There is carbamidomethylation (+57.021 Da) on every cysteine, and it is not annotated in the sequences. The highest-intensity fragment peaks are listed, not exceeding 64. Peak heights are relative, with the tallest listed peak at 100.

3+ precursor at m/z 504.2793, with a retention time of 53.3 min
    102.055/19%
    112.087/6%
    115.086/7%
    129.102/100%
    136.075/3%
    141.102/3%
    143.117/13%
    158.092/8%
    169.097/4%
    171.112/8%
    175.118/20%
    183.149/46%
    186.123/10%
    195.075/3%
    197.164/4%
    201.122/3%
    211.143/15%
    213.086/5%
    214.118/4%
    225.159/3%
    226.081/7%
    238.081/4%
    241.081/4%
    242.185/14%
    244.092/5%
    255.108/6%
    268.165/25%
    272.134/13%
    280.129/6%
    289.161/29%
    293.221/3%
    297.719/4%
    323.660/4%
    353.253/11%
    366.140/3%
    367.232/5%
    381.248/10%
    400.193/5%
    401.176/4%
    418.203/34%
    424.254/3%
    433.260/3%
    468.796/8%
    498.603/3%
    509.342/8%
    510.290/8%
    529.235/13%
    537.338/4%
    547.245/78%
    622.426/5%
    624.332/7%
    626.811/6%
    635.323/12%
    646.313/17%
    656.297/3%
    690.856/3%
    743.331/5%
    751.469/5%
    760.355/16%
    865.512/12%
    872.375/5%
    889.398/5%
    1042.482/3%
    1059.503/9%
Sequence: LKPIGLENVEENR (prob. 98%)
PTMs: none | Monoisotopic mass: 1509.8151 Da | Matched intensity: 74% | Bonds covered: 10 of 12 | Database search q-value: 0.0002 | Protein: Fructose-bisphosphate aldolase (bma-aldo-1, A0A0H5S7G0) | Residues: 44-56 | Taxon: Brugia malayi | Precursor neutral mass: 1509.816 Da
Peaks accounted for:
    102.055/19% immonium E
    112.087/6% immonium R-NH3
    115.086/7% ?
    129.102/100% ?
    136.075/3% ?
    141.102/3% ?
    143.117/13% internal IG-CO
    158.092/8% y1-NH3
    169.097/4% ?
    171.112/8% internal IG
    175.118/20% y1
    183.149/46% internal PI-CO
    186.123/10% internal NV-CO
    195.075/3% ?
    197.164/4% ?
    201.122/3% ?
    211.143/15% internal PI
    213.086/5% ?
    214.118/4% internal NV
    225.159/3% b2-NH3
    226.081/7% internal EN-H2O
    238.081/4% ?
    241.081/4% ?
    242.185/14% b2
    244.092/5% internal EN
    255.108/6% ?
    268.165/25% internal PIG
    272.134/13% y2-NH3
    280.129/6% ?
    289.161/29% y2
    293.221/3% ?
    297.719/4% ?
    323.660/4% y5(2+)
    353.253/11% ?
    366.140/3% ?
    367.232/5% b7-H2O(2+)
    381.248/10% internal PIGL
    400.193/5% y3-H2O
    401.176/4% y3-NH3
    418.203/34% y3
    424.254/3% b8-H2O(2+)
    433.260/3% b8(2+)
    468.796/8% ?
    498.603/3% parent-NH3(3+)
    509.342/8% b5
    510.290/8% internal PIGLE
    529.235/13% y4-H2O
    537.338/4% ?
    547.245/78% y4
    622.426/5% b6
    624.332/7% internal PIGLEN
    626.811/6% y11-NH3(2+)
    635.323/12% y11(2+)
    646.313/17% y5
    656.297/3% ?
    690.856/3% y12-NH3(2+)
    743.331/5% y6-NH3
    751.469/5% b7
    760.355/16% y6
    865.512/12% b8
    872.375/5% y7-NH3
    889.398/5% y7
    1042.482/3% y9-NH3
    1059.503/9% y9

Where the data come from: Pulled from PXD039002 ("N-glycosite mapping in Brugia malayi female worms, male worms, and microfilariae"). The material is from Brugia malayi. Sample details: material: whole worms; time: adult female; treatment: PNGase F deglycosylation in 18O water; extract: total tryptic peptides (no enrichment). Digested with trypsin. Recorded with HCD fragmentation (instrument: Q Exactive).